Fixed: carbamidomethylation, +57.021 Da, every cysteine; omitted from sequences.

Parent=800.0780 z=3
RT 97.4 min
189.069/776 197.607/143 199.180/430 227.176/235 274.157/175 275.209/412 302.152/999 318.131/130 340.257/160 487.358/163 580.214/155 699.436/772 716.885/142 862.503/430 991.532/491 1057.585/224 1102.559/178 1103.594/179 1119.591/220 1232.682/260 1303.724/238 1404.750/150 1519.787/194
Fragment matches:
275.209 y2 +KK
487.358 y4 +LV
699.436 y6 +PD
862.503 y7 +Y
991.532 y8 +E
1119.591 y9 +Q
1232.682 y10 +L
1303.724 y11 +A
1404.750 y12 +T
1519.787 y13 +D
189.069 b2 +MG
302.152 b3 +I
1102.559 y9-NH3
274.157 a3
199.180 internal-II-CO
227.176 internal-II
Putative peptide: MGIIFTDTDTALQEYPDLVKK - 99%
Formula: C108H172N24O35S; Monoisotopic mass: 2397.2138 Da; Mass error: -0.7 ppm; Cleavages seen: 12 of 20; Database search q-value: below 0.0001; Organism: Streptococcus mutans; Precursor neutral mass: 2397.212 Da

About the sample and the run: The sample was obtained from Streptococcus mutans serotype C. Streptococcus mutans wild type and deletion mutants of sortase A and the 4'-phosphopantetheinyl transferase Sfp were compared. These runs are the proteomes of cytoplasmic membrane preparations from each strain. The design tests how the gene deletions change the membrane proteome. The sample: material: cytoplasmic membrane; medium: Terleckyj defined medium; genotype: sfp deletion. The protease here was trypsin. Which instrument? Q Exactive HF.